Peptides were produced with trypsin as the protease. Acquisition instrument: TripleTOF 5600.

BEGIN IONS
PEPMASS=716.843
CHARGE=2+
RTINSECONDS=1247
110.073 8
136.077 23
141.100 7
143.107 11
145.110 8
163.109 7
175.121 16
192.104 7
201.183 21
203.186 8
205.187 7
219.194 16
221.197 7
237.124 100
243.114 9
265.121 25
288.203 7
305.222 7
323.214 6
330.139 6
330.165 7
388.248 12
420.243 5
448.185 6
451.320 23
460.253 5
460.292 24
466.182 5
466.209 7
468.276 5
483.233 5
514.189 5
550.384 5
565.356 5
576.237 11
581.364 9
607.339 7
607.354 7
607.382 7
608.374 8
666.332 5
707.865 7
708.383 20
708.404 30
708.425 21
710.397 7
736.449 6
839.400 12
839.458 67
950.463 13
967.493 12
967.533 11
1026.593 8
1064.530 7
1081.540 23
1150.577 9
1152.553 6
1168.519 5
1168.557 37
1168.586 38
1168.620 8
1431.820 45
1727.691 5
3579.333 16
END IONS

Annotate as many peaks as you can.
136.077 = Y immonium, 175.121 = y1, 237.124 = a2, 265.121 = b2, 288.203 = y2, 448.185 = b4-H2O, 460.292 = y4, 576.237 = b5-H2O, 607.354 = y5, 666.332 = y11^2+, 708.404 = y6, 839.458 = y7, 950.463 = y8-NH3, 967.493 = y8, 1064.530 = y9-NH3, 1081.540 = y9, 1150.577 = y10-H2O, 1168.586 = y10

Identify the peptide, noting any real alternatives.
* TYSNQMTFATIR (prob. 99%)

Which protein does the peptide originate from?
Serine carboxypeptidase-like (Ahy_A02g006923, A0A445EB95), residues 540 to 551; number of other genes with the same peptide: 3.

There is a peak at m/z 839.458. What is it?
m/z: 839.458 | Ion: y7 | Description: the last 7 residues (MTFATIR), charge 1+

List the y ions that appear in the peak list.
y1, y2, y4, y5, y6, y7, y8, y9, y10 and y11.